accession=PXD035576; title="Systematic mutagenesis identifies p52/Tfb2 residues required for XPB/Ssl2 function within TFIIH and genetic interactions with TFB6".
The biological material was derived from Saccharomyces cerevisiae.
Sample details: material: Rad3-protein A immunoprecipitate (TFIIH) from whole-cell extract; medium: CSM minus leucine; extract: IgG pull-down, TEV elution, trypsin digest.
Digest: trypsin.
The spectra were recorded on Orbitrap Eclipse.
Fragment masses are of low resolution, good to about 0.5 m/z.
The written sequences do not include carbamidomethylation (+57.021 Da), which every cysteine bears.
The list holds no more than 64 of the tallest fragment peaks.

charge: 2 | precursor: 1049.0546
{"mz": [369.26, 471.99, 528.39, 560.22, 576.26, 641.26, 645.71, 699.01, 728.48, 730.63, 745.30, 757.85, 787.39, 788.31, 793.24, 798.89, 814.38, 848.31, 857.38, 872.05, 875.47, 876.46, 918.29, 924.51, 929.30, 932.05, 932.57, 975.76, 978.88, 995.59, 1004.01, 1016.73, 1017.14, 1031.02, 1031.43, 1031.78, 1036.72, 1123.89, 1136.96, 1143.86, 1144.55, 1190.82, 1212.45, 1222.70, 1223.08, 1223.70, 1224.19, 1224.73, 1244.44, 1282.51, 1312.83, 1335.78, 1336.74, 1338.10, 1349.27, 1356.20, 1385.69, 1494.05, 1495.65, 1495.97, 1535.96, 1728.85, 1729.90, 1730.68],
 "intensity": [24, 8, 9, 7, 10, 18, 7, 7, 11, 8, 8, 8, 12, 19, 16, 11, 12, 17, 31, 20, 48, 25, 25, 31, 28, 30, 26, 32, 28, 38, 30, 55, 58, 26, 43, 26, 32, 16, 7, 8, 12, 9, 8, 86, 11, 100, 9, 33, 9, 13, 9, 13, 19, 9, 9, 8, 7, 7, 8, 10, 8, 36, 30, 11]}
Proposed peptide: SFPVDSELPPNVSVFIPPR [85%]
Mods: none
Calculated monoisotopic mass: 2096.0942 Da
Precursor error: +0.2 ppm
Explained intensity: 26%
Bond coverage: 6 of 18
Observed mass: 2096.095 Da
Specificity: one end was not made by the enzyme
Peak assignments:
369.26,y_3
528.39,b_5-H2O
728.48,y_6
857.38,b_8-H2O
875.47,b_8
876.46,b_8 M+1
932.05,y_17 2+
1222.70,y_11
1282.51,b_12
1335.78,y_12
1728.85,b_16
1729.90,b_16 M+1